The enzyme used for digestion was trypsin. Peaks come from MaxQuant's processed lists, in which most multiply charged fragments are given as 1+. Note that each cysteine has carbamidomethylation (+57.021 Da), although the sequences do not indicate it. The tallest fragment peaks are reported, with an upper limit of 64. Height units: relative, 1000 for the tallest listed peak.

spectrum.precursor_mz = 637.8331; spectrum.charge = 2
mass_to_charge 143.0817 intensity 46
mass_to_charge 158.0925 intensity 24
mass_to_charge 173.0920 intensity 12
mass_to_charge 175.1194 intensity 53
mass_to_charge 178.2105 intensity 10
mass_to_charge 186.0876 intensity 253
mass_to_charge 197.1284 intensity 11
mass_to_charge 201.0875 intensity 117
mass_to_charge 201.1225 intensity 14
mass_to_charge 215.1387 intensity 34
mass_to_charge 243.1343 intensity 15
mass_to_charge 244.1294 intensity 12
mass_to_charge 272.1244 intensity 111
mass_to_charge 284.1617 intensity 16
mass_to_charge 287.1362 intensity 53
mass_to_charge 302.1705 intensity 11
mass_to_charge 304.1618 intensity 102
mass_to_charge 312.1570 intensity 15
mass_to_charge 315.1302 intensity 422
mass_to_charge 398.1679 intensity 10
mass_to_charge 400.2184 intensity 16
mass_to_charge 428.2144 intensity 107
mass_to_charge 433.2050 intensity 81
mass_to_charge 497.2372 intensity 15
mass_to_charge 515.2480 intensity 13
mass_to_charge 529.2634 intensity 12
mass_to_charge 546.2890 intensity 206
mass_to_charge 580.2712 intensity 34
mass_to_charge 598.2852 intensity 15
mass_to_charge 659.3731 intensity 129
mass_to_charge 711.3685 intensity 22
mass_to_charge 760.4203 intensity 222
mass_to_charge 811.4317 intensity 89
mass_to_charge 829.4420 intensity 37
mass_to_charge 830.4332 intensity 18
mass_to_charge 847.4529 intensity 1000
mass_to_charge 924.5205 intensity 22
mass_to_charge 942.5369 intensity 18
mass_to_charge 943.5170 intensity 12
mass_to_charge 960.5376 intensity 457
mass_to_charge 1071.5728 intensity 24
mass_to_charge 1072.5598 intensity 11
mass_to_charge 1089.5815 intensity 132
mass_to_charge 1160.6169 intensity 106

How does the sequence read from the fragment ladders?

With m/z 637.8331 and charge 2+, the precursor has a neutral mass of 1273.652 Da.

For the y series, read from the C-terminus and start from water plus a proton (19.018):
y1 175.1194: +156.1016 = R
y2 304.1618: +129.0424 = E
y3 433.2050: +129.0432 = E
y4 546.2890: +113.0840 = L/I
y5 659.3731: +113.0841 = L/I
y6 760.4203: +101.0472 = T
y7 847.4529: +87.0326 = S
y8 960.5376: +113.0847 = L/I
y9 1089.5815: +129.0439 = E
y10 1160.6169: +71.0354 = A
From the final y ion to the full peptide (MH+): 114.04 = perhaps N, or G + G

Start at 1.007 (a proton) and follow the b series from the N-terminus:
b2 186.0876: +185.0803 = a gap that could be A + N, or G + Q
b3 315.1302: +129.0426 = E
b4 428.2144: +113.0842 = L/I
b5 515.2480: +87.0336 = S

From these steps alone: (114.04 Da)AELSTLLEER. L stands for leucine or isoleucine, which have the same mass.

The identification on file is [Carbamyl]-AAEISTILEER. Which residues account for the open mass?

The gap of 114.04 is [Carbamyl]-A, calculated 114.043.
Total: 1273.651 Da calculated, 1273.652 Da from the precursor.

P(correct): 0.90
Peak annotations: y1 +R (175.1194), y2 +E (304.1618), y3 +E (433.2050), y4 +L (546.2890), y5 +I (659.3731), y6 +T (760.4203), y7 +S (847.4529), y8 +I (960.5376), y9 +E (1089.5815), y10 +A (1160.6169), b2 +[Carbamyl]-AA (186.0876), b3 +E (315.1302), b4 +I (428.2144), b5 +S (515.2480), y4-NH3 (529.2634), y7-H2O (829.4420), y7-NH3 (830.4332), y8-NH3 (943.5170), y9-H2O (1071.5728), y9-NH3 (1072.5598), b5-H2O (497.2372), b6-H2O (598.2852), b7-H2O (711.3685), a2 (158.0925), a3 (287.1362), a4 (400.2184), int AE-CO (173.0920), int TI-H2O (197.1284), int AE (201.0875), int IS (201.1225), int TI (215.1387), int EI (243.1343), int IST-H2O (284.1617), int IST (302.1705)